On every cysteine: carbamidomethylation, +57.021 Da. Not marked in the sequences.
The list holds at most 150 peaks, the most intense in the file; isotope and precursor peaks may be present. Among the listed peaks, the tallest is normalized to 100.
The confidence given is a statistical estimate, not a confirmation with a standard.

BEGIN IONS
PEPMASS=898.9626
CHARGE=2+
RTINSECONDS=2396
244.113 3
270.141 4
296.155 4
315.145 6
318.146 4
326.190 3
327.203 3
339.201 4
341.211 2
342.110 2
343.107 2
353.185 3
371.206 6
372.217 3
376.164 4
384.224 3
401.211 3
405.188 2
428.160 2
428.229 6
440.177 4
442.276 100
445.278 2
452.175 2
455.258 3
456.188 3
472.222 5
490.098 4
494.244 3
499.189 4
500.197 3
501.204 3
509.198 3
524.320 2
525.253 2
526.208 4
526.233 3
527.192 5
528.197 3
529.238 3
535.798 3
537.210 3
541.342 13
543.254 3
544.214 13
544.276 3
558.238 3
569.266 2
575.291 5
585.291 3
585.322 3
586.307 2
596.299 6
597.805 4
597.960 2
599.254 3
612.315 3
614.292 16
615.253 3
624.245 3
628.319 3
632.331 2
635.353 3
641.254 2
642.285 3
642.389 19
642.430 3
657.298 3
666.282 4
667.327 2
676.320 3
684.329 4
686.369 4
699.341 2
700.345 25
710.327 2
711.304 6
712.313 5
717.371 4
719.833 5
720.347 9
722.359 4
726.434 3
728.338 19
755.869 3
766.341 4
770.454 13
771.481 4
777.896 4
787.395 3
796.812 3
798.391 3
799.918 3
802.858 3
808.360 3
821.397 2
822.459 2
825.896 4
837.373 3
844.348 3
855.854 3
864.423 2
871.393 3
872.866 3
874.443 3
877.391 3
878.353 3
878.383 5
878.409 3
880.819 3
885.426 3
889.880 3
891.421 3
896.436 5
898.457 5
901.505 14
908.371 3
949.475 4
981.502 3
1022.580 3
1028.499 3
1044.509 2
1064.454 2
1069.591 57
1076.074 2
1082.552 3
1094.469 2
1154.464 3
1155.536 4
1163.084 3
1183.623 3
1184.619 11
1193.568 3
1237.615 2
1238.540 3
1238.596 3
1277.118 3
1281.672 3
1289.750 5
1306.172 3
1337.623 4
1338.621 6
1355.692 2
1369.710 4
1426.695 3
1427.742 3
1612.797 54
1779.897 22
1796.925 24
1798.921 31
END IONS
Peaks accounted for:
442.276 y4
541.342 y5
642.389 y6
770.454 y7
901.505 y8
1069.591 y10
1183.623 y11
1369.710 y13
1426.695 y14
1612.797 y15
371.206 b3
428.229 b4
543.254 b5
614.292 b6
728.338 b7
896.436 b9
1155.536 b11
524.320 y5-NH3
1237.615 y12-NH3
798.391 y15-NH3++
525.253 b5-H2O
710.327 b7-H2O
711.304 b7-NH3
808.360 b8-NH3
878.409 b9-H2O
1238.540 b12-H2O
1337.623 b13-H2O
1338.621 b13-NH3
700.345 a7
1796.925 precursor
472.222 internal IWGD
712.313 b7-NH3 M+1
Candidate: AIWGDANPAMQTVPGLR [almost certain]
Theoretical neutral mass: 1795.9039 Da | Precursor mass error: +3.7 ppm | Intensity explained: 49% | Bond coverage: 11 of 16 | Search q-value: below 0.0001 | Taxon: Caulobacter vibrioides | Measured neutral mass: 1795.911 Da

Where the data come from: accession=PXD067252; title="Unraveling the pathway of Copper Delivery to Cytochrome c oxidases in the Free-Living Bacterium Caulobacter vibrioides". This sample is of Caulobacter vibrioides NA1000 origin. Sample details: strain: NA1000; material: whole cells. Digested with trypsin. Acquisition instrument: timsTOF Pro.